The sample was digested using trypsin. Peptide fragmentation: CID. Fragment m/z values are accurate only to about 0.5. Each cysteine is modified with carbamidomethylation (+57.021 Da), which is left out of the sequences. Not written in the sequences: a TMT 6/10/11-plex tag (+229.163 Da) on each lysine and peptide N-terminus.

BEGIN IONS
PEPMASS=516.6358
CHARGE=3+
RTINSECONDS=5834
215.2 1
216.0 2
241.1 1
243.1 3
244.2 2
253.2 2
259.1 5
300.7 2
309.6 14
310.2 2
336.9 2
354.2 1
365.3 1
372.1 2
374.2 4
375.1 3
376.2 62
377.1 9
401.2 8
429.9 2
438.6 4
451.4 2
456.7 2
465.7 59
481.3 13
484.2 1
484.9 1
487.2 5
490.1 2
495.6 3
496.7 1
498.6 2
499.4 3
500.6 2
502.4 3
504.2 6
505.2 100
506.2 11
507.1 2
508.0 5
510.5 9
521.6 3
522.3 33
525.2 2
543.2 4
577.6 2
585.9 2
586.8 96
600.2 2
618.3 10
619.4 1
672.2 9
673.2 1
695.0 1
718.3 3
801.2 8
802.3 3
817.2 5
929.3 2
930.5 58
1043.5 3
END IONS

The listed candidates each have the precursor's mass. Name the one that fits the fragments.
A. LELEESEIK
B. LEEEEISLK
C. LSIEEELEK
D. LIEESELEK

C fits best.

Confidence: 99%
Ion assignments: y3++ 309.6; y4++ 374.2; y1 376.2; y1 13C 377.1; b5++ 401.2; y5++ 438.6; b6-H2O++ 456.7; b6++ 465.7; y2-H2O 487.2; y2 505.2; y2 13C 506.2; precursor-H2O+++ 510.5; b7++ 522.3; b3 543.2; b8++ 586.8; y3 618.3; y3 13C 619.4; b4 672.2; b4 13C 673.2; b5 801.2; b5 13C 802.3; b6 930.5; b7 1043.5